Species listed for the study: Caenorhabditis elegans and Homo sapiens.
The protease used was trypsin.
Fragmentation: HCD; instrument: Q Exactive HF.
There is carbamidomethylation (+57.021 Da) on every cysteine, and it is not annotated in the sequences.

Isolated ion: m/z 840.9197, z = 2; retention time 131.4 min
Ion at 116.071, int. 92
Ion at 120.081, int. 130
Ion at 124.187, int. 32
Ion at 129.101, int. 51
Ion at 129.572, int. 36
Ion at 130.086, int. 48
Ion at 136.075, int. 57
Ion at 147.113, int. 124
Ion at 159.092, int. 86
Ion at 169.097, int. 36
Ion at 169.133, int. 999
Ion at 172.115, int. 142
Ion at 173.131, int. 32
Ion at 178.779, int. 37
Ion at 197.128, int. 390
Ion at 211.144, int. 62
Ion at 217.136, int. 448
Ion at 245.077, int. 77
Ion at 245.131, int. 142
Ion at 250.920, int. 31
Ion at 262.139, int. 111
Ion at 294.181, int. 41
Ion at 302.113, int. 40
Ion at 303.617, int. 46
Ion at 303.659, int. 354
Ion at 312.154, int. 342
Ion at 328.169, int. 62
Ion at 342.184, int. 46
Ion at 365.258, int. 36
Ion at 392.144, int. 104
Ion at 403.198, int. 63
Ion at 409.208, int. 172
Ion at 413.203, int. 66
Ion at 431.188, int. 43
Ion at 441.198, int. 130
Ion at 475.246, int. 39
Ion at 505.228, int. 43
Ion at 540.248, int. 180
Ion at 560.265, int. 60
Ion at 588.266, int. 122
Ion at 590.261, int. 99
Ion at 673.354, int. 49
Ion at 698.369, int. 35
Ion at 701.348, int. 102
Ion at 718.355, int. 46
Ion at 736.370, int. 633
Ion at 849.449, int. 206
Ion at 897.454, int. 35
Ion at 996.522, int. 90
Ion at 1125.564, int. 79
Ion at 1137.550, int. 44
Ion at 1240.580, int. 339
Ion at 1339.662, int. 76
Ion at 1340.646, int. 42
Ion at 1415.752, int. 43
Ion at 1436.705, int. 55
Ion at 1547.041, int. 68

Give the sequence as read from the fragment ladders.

With a charge of 2+, the precursor at m/z 840.9197 amounts to 1679.825 Da as a neutral molecule.

Here is the y series, read from the C-terminus and starting from water plus a proton (19.018):
y1 147.113: +128.095 = K
y2 262.139: +115.026 = D
y3 409.208: +147.069 = F
y4 540.248: +131.040 = M
y6 736.370: +196.122 = a gap that fits P + V (order open)
y7 849.449: +113.079 = L/I
y8 996.522: +147.073 = F
y9 1125.564: +129.042 = E
y10 1240.580: +115.016 = D
y11 1339.662: +99.082 = V
y12 1436.705: +97.043 = P
MH+ - last y ion: 244.13 = a gap that fits F + P, or L/I + M (order open)

The b ladder begins at 1.007 (a proton) and is read from the N-terminus:
b2 245.131: +244.124 = a gap that fits F + P, or L/I + M (order open)
b3 342.184: +97.053 = P

Result: [244.124 Da]PVDEFL[196.122 Da]MFDK, incomplete where a mass is shown. L is written for L/I.

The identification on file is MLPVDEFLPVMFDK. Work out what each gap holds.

ML weighs 244.125, for the gap of 244.124.
PV weighs 196.121, for the gap of 196.122.
The peptide's calculated mass is 1679.830 Da.

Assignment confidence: confident
Fragment matches: Imm-F 120.08, y1-H2O 129.10, y1-NH3 130.09, y1 147.11, internal PV-CO 169.13, internal PV 197.13, internal LP 211.14, a2 217.14, internal DE 245.08, b2 245.13, y2 262.14, internal PVD 312.15, internal PVM 328.17, b3 342.18, internal DEF 392.14, y3 409.21, internal PVDE 441.20, internal DEFL 505.23, y4 540.25, internal PVDEF 588.27, internal PVMFD 590.26, internal PVDEFL 701.35, y6-H2O 718.36, y6 736.37, y7 849.45, y8 996.52, y9 1125.56, y10 1240.58, y11 1339.66, y12 1436.71